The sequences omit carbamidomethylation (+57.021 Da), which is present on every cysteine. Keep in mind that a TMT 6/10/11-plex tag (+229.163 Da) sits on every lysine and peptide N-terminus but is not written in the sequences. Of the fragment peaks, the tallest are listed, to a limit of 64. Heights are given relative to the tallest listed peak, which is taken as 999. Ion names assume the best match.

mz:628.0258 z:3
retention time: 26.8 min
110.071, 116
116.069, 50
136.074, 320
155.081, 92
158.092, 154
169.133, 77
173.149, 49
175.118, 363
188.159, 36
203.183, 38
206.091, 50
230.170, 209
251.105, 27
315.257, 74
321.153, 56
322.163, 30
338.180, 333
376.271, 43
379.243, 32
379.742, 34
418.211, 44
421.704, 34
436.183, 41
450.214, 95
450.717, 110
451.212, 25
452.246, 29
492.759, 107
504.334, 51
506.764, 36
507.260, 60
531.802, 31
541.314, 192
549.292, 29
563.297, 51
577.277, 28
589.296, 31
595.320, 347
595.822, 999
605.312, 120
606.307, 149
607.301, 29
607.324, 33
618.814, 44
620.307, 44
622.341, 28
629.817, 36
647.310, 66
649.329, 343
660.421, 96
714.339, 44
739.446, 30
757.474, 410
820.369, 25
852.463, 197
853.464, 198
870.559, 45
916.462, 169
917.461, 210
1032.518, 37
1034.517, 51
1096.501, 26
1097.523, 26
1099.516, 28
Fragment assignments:
| m/z | ion |
|---|---|
| 376.271 | y1+ |
| 504.334 | y2+ |
| 660.421 | y4+ |
| 757.474 | y5+ |
| 379.243 | y5++ |
| 870.559 | y6+ |
| 577.277 | b3+ |
| 714.339 | b4+ |
| 421.704 | b5++ |
| 450.214 | b6++ |
| 506.764 | b7++ |
| 563.297 | b8++ |
| 549.292 | a3+ |
| 622.341 | p-NH3+++ |
| 110.071 | imm. H |
| 230.170 | whole tag |
Plausible peptides: {"EM(ox)AHQGLLPGVQK": 0.99}
Mods: oxidation on M2
Chemical formula: C77[13C]8H142N20[15N]2O23S
Theoretical neutral mass: 1881.0548 Da
Share of listed intensity explained: 19%
From protein: Small ribosomal subunit protein uS14c (rps14, A0A0S2IDI5)
Residues whose order the peaks leave open: E1-A3, G10-V11

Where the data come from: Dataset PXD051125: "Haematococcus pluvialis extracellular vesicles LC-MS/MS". Sample conditions: organism: Haematococcus pluvialis; material: extracellular vesicles from culture medium; treatment: high light (350 µmol/m2/s) and sodium acetate (45 mM) stress; extract: exosome protein extraction kit, tryptic peptides; method: TMT labelling, HPLC fractionation, LC-MS/MS. The protease here was trypsin.